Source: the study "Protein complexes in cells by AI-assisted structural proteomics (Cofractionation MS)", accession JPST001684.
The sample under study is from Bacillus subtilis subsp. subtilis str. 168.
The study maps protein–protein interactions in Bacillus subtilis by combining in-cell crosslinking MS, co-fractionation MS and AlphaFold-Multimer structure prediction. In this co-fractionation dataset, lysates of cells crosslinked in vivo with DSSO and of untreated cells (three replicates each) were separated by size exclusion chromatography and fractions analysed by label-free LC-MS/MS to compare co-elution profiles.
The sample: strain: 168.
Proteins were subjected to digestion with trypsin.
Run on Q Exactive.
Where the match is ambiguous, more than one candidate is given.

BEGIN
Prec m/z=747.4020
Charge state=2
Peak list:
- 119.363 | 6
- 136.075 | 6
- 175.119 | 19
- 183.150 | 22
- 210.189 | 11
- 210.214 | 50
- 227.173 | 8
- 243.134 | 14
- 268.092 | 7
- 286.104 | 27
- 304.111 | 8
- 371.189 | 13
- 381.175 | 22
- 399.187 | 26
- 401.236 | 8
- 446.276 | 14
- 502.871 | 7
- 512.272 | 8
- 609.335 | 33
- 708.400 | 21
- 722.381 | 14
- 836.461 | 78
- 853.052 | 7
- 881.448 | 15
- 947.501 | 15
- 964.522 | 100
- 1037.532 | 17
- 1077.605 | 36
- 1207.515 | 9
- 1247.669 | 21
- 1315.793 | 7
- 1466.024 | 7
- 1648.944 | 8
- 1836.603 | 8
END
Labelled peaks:
immonium Y	136.075
y1	175.119
int(LL)	227.173
b3-H2O	286.104
b3	304.111
b4-H2O	399.187
y4	446.276
b5-H2O	512.272
y5	609.335
y6	708.400
y7	836.461
y8-NH3	947.501
y8	964.522
y9	1077.605
Best candidate: ESSLLQQVYSIAR
Match confidence: 0.99
Chemical formula: C65H108N18O22
Mass error: +0.6 ppm
Share of listed intensity explained: 60%
Backbone bonds with an ion: 8 of 12
From protein: DNA polymerase III subunit alpha (dnaE, O34623)
Residues: 468-480
Taxon: Bacillus subtilis
Precursor neutral mass: 1492.789 Da